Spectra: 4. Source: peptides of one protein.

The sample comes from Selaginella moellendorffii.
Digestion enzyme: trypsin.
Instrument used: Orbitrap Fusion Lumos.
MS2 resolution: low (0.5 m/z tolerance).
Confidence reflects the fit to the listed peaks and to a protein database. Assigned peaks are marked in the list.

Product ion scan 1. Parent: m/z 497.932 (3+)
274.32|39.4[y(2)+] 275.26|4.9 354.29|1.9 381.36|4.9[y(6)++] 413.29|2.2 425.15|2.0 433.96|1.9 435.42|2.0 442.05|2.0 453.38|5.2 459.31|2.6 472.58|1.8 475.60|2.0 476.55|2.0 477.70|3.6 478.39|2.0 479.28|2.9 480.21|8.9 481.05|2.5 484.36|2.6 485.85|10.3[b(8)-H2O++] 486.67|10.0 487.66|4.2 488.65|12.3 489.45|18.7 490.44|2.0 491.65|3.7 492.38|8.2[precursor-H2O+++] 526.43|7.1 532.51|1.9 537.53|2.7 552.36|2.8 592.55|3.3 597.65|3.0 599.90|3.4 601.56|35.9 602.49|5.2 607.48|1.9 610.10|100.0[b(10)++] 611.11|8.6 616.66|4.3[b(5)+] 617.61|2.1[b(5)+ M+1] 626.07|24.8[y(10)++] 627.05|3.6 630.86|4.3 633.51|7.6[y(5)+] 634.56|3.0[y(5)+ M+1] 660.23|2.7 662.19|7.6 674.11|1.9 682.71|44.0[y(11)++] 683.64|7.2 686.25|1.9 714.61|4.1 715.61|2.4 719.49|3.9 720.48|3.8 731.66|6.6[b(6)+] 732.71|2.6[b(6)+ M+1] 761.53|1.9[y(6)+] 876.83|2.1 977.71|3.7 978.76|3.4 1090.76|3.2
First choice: KLFNLDKEDDVR (prob. 0.99)

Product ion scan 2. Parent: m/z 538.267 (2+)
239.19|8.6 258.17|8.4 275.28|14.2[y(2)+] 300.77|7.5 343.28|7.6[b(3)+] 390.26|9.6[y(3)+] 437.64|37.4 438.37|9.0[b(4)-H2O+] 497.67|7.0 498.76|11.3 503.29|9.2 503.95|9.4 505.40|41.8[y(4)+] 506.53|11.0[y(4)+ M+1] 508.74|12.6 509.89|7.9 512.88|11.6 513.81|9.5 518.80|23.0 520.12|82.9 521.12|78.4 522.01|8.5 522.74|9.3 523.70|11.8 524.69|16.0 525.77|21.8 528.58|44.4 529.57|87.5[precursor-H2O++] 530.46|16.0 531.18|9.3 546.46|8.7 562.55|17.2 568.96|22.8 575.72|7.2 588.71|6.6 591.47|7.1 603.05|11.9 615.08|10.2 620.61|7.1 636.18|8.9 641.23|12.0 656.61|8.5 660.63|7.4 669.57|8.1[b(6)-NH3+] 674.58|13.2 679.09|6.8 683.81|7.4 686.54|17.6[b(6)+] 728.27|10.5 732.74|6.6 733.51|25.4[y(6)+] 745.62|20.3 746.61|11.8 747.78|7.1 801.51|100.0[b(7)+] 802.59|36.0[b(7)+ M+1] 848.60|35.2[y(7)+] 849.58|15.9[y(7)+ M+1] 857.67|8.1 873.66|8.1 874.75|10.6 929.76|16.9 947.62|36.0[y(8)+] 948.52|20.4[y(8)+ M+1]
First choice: KVDIDDDQK (prob. 0.99)

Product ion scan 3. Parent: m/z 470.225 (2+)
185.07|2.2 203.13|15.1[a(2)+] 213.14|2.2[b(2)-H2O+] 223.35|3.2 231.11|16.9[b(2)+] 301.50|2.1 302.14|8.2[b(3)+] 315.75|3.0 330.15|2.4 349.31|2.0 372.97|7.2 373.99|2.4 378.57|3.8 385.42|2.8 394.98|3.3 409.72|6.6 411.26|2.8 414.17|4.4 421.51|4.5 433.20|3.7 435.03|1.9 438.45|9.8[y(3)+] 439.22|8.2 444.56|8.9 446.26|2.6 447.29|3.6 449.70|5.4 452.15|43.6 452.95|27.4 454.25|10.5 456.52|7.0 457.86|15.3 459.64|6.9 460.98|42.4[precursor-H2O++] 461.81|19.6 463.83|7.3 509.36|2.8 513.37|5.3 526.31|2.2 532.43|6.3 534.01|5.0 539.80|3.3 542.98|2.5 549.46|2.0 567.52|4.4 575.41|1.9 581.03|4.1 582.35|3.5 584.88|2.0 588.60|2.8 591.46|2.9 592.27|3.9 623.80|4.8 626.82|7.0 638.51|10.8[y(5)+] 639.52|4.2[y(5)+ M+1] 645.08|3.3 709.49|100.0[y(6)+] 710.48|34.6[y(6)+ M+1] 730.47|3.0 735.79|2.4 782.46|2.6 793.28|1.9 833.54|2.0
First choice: TEAAEYQK (prob. 0.99)

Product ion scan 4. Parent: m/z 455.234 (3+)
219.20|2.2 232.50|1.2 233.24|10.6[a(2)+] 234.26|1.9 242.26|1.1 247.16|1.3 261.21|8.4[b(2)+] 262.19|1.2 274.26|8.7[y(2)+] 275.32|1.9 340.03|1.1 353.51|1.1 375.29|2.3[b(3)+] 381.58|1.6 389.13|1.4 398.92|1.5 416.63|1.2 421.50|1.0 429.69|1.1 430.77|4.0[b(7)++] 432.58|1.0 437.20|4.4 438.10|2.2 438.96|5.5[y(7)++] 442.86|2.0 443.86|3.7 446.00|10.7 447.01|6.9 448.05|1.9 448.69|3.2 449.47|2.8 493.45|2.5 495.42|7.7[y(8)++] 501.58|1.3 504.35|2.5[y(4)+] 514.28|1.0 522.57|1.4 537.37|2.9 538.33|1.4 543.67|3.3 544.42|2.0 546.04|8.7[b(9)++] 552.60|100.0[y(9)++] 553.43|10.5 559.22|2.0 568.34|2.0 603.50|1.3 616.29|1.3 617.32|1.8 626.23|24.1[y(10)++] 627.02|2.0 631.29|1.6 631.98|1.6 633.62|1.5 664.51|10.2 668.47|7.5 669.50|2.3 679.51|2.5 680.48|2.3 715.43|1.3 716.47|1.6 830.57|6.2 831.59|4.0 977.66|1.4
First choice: LFNLDKEDDVR (prob. 0.99)

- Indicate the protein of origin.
  40S ribosomal protein S6 (SELMODRAFT_172795, D8RMS7).

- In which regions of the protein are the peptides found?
  KVDIDDDQK (15-23), KLFNLDKEDDVR (145-156), LFNLDKEDDVR (146-156), TEAAEYQK (208-215).

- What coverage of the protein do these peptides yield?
  Covered: 29 of 250 residues = 12%.